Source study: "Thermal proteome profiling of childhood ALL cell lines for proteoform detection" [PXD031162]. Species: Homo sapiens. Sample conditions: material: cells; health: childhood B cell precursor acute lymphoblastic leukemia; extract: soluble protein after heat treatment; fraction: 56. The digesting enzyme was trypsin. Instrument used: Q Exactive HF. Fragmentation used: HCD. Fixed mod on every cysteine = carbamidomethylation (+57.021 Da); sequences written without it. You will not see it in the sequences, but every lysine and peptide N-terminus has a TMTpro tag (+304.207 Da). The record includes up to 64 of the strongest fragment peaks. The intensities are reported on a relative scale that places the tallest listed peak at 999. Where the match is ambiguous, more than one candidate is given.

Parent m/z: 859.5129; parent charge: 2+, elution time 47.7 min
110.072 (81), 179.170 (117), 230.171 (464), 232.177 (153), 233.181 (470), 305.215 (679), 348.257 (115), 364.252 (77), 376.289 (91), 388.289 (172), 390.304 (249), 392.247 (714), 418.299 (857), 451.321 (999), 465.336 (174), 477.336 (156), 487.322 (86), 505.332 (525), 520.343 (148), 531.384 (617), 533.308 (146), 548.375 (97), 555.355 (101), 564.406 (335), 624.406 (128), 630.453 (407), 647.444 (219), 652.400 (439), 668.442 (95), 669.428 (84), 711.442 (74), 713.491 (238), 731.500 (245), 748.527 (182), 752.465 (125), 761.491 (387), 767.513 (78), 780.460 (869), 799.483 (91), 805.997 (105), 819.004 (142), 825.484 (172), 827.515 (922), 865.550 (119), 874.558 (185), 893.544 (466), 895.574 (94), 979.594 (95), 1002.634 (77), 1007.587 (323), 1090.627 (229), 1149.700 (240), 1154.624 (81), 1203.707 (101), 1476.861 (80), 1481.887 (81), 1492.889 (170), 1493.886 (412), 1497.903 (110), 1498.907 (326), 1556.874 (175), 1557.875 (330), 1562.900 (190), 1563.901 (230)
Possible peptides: {"SIFQINM[Oxidation]IK": 0.99}
Mods: oxidation on M7; Elemental formula: C66[13C]14H134N14[15N]4O20S; Calculated monoisotopic mass: 1717.0094 Da; Error: +1.1 ppm; Backbone bonds with an ion: 8 of 8; From protein: Inosine-5'-monophosphate dehydrogenase 2 (IMPDH2, P12268); Residues: 280-288; Taxon: Homo sapiens; Order not fixed by the main ion series: none
Fragment ions:
| m/z | ion |
|---|---|
| 305.215 | whole tag |
| 364.252 | a1 |
| 392.247 | b1 |
| 451.321 | y1 |
| 477.336 | a2 |
| 487.322 | b2-H2O |
| 505.332 | b2 |
| 564.406 | y2 |
| 624.406 | a3 |
| 647.444 | y3-CH4SO |
| 652.400 | b3 |
| 711.442 | y3 |
| 752.465 | a4 |
| 761.491 | y4-CH4SO |
| 780.460 | b4 |
| 825.484 | y4 |
| 827.515 | p-CH4SO²⁺ |
| 865.550 | a5 |
| 893.544 | b5 |
| 979.594 | a6 |
| 1002.634 | y6-CH4SO |
| 1007.587 | b6 |
| 1090.627 | b7-CH4SO |
| 1149.700 | y7-CH4SO |
| 1154.624 | b7 |
| 1203.707 | b8-CH4SO |